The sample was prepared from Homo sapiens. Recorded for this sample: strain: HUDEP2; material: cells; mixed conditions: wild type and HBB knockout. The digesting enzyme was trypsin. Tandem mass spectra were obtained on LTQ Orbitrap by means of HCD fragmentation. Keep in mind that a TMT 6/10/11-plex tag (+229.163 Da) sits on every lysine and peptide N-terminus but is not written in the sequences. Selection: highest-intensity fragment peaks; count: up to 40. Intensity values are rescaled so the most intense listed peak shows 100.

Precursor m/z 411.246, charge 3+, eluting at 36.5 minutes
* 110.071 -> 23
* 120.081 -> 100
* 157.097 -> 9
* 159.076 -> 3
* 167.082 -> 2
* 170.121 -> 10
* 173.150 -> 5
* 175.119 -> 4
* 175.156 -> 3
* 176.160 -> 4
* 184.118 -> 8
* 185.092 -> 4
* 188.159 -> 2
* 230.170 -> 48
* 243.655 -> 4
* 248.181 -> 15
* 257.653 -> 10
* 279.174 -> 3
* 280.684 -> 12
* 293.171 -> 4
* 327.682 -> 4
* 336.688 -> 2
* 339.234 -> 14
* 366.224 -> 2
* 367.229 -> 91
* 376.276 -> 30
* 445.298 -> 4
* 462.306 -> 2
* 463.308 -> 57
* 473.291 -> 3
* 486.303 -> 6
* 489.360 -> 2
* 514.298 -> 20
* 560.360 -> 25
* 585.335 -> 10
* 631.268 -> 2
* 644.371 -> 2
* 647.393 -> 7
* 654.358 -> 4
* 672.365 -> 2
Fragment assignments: y1 at 376.276, y2 at 463.308, y3 at 560.360, y3++ at 280.684, y4 at 647.393, b1 at 367.229, b1++ at 184.118, b2 at 514.298, b2++ at 257.653, b3 at 585.335, b3++ at 293.171, b4 at 672.365, b4++ at 336.688, y2-H2O at 445.298, b4-H2O at 654.358, b4-H2O++ at 327.682, a1 at 339.234, a2 at 486.303, a4 at 644.371, int SP-CO at 157.097, int AS at 159.076, int SP-H2O at 167.082, int SP at 185.092, imm(H) at 110.071, imm(F) at 120.081, tag ion at 230.170
Assignment: HFASPSK
Probability correct: 0.99
Competing matches: nothing close
PTMs: only the fixed ones; Molecular formula: C51[13C]8H92N12[15N]2O14; Theoretical neutral mass: 1230.7127 Da; Share of listed intensity explained: 89%; Source protein: Transcription factor IIIA (GTF3A, Q92664); Protein positions: 172-178; Protein's organism: Homo sapiens